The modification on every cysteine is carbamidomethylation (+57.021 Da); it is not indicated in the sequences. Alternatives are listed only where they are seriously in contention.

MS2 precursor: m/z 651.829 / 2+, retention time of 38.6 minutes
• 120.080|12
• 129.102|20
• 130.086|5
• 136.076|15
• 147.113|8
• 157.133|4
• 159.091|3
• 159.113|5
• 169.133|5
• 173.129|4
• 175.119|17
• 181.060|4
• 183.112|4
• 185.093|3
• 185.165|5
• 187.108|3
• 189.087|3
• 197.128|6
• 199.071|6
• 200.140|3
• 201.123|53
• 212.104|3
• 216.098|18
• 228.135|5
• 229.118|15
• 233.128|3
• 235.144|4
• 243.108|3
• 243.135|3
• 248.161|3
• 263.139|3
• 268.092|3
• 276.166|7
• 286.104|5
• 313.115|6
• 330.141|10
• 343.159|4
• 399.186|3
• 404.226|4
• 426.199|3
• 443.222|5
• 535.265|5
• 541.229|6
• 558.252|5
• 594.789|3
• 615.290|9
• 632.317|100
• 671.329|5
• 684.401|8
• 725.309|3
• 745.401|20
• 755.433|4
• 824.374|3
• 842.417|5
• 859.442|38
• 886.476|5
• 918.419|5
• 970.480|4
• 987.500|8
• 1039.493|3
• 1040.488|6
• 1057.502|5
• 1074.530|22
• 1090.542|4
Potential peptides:
1. DISQNLPMQTR 0.99
PTMs: none
Calculated mass: 1301.6398 Da
Intensity explained: 66%
Cleavages seen: 9 of 10
Order not fixed by the main ion series: D1-I2
Ions assigned:
175.119 → y1+
276.166 → y2+
404.226 → y3+
535.265 → y4+
632.317 → y5+
745.401 → y6+
859.442 → y7+
987.500 → y8+
1074.530 → y9+
229.118 → b2+
558.252 → b5+
671.329 → b6+
615.290 → y5-NH3+
842.417 → y7-NH3+
970.480 → y8-NH3+
1057.502 → y9-NH3+
426.199 → b4-H2O+
541.229 → b5-NH3+
201.123 → a2+
200.140 → internal-NL-CO
216.098 → internal-SQ
228.135 → internal-NL
243.108 → internal-QN
330.141 → internal-SQN
443.222 → internal-ISQN

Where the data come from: Sample conditions: organism: Dichocoenia stokesii; material: coral nubbin (tissue with skeleton). The sample was digested using trypsin. MS used: Orbitrap Fusion Lumos.